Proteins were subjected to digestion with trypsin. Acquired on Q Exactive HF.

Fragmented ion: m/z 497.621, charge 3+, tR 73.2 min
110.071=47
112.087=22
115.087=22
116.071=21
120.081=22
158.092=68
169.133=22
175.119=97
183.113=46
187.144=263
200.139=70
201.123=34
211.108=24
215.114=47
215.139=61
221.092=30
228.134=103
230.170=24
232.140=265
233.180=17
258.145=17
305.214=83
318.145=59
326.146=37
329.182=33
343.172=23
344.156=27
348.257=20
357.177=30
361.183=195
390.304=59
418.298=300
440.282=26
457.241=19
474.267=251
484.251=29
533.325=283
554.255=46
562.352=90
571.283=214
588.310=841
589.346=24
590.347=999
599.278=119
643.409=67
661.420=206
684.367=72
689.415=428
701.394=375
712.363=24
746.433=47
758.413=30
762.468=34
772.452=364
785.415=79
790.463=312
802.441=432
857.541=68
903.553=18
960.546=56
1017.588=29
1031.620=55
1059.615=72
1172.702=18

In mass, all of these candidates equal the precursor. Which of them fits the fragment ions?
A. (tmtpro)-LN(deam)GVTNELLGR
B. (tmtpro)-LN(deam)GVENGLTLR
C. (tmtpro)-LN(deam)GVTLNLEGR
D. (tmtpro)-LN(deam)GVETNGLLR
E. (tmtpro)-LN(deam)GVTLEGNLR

Pick C, (tmtpro)-LN(deam)GVTLNLEGR. Count of matched b and y ions: 9 for A, 6 for B, 14 for C, 6 for D and 10 for E.

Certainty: firm, 99%
Interpreted peaks:
590.35  b3
588.31  y5
802.44  y7
689.42  b4
701.39  y6
772.45  b5-18
790.46  b5
418.30  b1
533.33  b2
232.14  y2
187.14  internal-TL-28
474.27  y4
571.28  y5-17
661.42  a4
361.18  y3
228.13  internal-LN
175.12  y1
562.35  a3
305.21  tag ion
785.42  y7-17
684.37  y6-17
200.14  internal-LN-28
158.09  y1-17
215.14  internal-TL
390.30  a1
215.11  y2-17
183.11  internal-VT-18
762.47  a5
201.12  internal-VT
329.18  internal-TLN
357.18  internal-NLE
1017.59  b7
344.16  y3-17
343.17  y3-18
112.09  immonium R-17
457.24  y4-17
903.55  b6
258.15  internal-GVT